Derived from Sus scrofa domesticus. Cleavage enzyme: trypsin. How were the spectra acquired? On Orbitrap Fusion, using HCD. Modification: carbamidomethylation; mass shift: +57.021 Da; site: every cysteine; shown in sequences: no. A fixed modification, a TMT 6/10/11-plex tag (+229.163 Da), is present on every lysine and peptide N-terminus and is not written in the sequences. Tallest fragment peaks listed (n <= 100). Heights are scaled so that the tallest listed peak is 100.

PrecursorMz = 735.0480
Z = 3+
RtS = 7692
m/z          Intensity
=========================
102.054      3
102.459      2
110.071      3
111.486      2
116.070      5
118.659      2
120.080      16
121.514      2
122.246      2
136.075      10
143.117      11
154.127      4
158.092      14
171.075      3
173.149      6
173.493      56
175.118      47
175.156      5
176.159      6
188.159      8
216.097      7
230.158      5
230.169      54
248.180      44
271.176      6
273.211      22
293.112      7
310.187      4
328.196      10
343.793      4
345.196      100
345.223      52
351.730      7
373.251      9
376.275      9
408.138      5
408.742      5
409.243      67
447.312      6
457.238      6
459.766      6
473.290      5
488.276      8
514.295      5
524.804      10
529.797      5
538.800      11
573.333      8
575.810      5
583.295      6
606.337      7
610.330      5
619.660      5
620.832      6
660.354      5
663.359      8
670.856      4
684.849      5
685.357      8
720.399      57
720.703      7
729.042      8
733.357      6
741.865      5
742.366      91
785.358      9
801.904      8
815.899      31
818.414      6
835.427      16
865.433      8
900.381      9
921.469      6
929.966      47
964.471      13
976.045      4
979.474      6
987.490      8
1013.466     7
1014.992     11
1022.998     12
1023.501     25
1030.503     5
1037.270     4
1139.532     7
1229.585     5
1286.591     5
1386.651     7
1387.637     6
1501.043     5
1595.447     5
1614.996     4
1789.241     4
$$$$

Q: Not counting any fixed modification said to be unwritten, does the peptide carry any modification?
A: Yes - deamidation on N1.

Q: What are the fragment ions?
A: 175.118 is y1+ +R; 345.223 is y3+ +GL; 573.333 is y5+ +VE; 720.399 is y6+ +F; 835.427 is y7+ +D; 964.471 is y8+ +E; 1386.651 is y12+; 345.196 is b1+ +N(deam); 351.730 is b2++ +K; 409.243 is b3++ +D; 459.766 is b4++ +T; 488.276 is b5++ +G; 538.800 is b6++ +T; 684.849 is b8++ +YE; 742.366 is b9++ +D; 815.899 is b10++ +F; 865.433 is b11++ +V; 158.092 is y1-NH3+; 271.176 is y2-NH3+; 328.196 is y3-NH3+; 457.238 is y4-NH3+; 529.797 is b6-H2O++; 733.357 is b9-H2O++; 729.042 is precursor-H2O+++; 293.112 is int YE; 408.138 is int YED; 473.290 is int KD; 102.054 is imm(E); 120.080 is imm(F); 136.075 is imm(Y); 230.169 is whole tag; 685.357 is b8++ M+1

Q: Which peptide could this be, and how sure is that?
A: N(deam)KDTGTYEDFVEGLR
Probability: 99%

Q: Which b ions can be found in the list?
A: b1, b2, b3, b4, b5, b6, b8, b9, b10 and b11.

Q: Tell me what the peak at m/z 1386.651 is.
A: Ion: y12+. m/z: 1386.651. Corresponds to the last 12 residues (TGTYEDFVEGLR), charge 1+.